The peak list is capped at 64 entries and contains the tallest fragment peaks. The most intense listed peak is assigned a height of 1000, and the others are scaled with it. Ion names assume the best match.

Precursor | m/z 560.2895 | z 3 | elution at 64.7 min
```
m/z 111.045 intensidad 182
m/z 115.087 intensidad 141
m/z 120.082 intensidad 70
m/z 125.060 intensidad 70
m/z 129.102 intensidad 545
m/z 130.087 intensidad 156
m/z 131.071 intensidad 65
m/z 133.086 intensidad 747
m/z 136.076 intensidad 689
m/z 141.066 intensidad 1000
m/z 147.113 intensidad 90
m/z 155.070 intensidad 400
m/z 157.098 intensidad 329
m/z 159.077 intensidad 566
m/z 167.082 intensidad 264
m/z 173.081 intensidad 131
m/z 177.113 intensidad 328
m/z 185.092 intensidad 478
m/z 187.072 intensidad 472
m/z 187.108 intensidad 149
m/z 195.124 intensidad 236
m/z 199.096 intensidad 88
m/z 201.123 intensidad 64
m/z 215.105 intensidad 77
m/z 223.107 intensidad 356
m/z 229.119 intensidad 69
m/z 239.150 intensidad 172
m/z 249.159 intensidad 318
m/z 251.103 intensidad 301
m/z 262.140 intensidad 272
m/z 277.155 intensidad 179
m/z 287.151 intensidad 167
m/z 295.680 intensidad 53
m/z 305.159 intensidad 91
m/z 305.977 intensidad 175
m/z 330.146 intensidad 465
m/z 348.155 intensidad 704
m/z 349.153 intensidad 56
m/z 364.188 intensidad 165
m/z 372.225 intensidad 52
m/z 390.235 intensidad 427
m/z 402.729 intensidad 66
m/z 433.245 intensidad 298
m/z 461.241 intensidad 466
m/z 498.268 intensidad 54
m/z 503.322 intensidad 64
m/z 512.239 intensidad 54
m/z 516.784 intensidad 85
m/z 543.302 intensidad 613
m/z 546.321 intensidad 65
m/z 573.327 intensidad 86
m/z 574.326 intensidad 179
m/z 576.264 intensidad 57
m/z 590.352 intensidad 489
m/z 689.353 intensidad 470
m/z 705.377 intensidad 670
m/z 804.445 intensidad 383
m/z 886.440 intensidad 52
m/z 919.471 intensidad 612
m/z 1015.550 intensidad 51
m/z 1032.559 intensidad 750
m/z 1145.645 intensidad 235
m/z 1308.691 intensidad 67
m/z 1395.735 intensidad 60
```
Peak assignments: [(129.102, "y1-H2O"), (130.087, "y1-NH3"), (136.076, "immonium Y"), (147.113, "y1"), (157.098, "internal-PS-CO"), (159.077, "a2"), (167.082, "internal-PS-H2O"), (185.092, "internal-PS"), (187.072, "b2"), (187.108, "y3-NH3(2+)"), (201.123, "internal-SI"), (215.105, "internal-DV"), (223.107, "internal-SY-CO"), (229.119, "internal-LD"), (249.159, "internal-YI-CO"), (251.103, "internal-SY"), (262.140, "y2"), (277.155, "internal-YI"), (295.680, "y5(2+)"), (330.146, "internal-PSY-H2O"), (348.155, "internal-PSY"), (364.188, "internal-SYI"), (372.225, "y3-H2O"), (390.235, "y3"), (402.729, "y7(2+)"), (461.241, "internal-PSYI"), (498.268, "y13(3+)"), (503.322, "y4"), (516.784, "y9(2+)"), (573.327, "y10(2+)"), (574.326, "internal-PSYIL"), (590.352, "y5"), (689.353, "internal-PSYILD"), (705.377, "y6"), (804.445, "y7"), (919.471, "y8"), (1032.559, "y9"), (1145.645, "y10"), (1308.691, "y11"), (1395.735, "y12")]
Peptide: ADPSYILDVDSIKDK
Posterior probability: 0.99
Runners-up: none found
PTMs: none
Formula: C74H119N17O27
Share of listed intensity explained: 69%
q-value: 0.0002
From protein: Uncharacterized protein (CD630_27520, Q183I7)
Observed mass: 1677.847 Da
Order not fixed by the main ion series: A1-D2

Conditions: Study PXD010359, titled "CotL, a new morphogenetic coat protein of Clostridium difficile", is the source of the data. This one is from Clostridioides difficile 630. The sample was digested using trypsin. MS2 spectra: HCD, acquired on Q Exactive HF.